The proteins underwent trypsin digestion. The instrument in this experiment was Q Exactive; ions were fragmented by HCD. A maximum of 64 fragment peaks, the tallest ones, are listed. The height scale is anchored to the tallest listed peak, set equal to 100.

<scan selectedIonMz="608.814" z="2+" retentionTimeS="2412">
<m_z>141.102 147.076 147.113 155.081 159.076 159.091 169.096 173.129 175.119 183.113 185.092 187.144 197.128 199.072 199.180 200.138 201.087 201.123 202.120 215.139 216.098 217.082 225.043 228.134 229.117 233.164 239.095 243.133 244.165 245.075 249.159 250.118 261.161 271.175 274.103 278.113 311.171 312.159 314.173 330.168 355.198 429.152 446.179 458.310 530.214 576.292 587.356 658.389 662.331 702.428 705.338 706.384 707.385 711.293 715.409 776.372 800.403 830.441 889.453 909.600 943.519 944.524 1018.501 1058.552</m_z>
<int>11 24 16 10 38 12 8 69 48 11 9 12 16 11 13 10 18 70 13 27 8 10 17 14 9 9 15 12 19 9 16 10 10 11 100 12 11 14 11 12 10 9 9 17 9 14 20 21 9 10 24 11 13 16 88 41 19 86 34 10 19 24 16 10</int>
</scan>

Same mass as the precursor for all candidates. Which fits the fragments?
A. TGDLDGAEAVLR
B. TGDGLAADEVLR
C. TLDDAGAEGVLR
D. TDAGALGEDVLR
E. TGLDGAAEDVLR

A

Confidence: high
Labelled peaks:
y1 175.12
y4 458.31
y5 587.36
y6 658.39
y7 715.41
y8 830.44
y9 943.52
y10 1058.55
b2 159.08
b3 274.10
y2-NH3 271.18